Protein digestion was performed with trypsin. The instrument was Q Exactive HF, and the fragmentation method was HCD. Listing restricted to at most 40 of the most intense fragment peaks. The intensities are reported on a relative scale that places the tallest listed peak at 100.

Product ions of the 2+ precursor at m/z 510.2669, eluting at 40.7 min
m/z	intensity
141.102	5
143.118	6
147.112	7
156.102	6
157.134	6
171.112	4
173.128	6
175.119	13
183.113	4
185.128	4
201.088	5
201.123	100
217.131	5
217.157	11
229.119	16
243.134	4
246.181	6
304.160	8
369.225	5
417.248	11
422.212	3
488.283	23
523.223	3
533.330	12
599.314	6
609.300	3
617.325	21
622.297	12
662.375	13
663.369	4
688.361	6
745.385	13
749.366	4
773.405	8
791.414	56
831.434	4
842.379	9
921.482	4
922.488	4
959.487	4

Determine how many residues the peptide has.
Its length is 9 residues.

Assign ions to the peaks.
[(147.112, "y(1)"), (201.123, "a(2)"), (229.119, "b(2)"), (243.134, "internal IE"), (246.181, "y(2)"), (533.330, "y(5)"), (662.375, "y(6)"), (773.405, "y(7)-H2O"), (791.414, "y(7)")]

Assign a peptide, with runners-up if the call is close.
DIEESSLVK
Reliability: 99%
Apparently also in the isolation window: VGGHAAEYGAEALER, charge 3, m/z 510.58; its peaks: y(1) 175.119, y(2) 304.160, y(3) 417.248, b(5) 422.212, y(4) 488.283, y(5) 617.325, b(7) 622.297, y(6) 688.361, y(7) 745.385, b(9) 842.379